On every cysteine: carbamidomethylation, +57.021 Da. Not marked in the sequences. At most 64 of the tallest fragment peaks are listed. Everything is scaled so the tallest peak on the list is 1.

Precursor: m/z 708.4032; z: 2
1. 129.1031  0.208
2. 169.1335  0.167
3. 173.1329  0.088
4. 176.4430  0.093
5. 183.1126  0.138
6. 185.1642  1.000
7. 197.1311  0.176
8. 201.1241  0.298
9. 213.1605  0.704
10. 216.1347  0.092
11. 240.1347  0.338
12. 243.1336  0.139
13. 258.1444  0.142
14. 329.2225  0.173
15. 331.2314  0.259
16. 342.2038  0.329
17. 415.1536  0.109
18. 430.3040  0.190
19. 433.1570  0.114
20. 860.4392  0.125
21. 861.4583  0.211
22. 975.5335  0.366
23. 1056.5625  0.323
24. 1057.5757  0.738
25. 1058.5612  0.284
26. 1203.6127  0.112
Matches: {"VLEVSEDTIVAIK": "probable, 90%"}
Error: -0.0 ppm
Matched intensity: 59%
Bonds covered: 5 of 12
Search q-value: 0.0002
Protein match: 3-hydroxyacyl-[acyl-carrier-protein] dehydratase FabZ (fabZ, Q04M51)
Residues: 23-35
Measured neutral mass: 1414.792 Da
Peak assignments: 129.1031 = y1-H2O, 185.1642 = a2, 213.1605 = b2, 243.1336 = LE internal, 331.2314 = y3, 342.2038 = b3, 430.3040 = y4, 433.1570 = SEDT internal, 975.5335 = y9, 1057.5757 = y10-NH3

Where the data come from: Species in the dataset: Streptococcus pneumoniae TIGR4 and Streptococcus pneumoniae D39. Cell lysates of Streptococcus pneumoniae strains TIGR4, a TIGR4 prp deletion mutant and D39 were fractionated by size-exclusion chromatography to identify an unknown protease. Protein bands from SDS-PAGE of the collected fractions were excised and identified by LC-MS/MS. Conditions of this sample: strain: TIGR4; genotype: wild type; material: cell lysate; extract: size-exclusion fractions 4-5, >10 kDa, SDS-PAGE band. Proteolysis: trypsin. Measured on Q Exactive HF.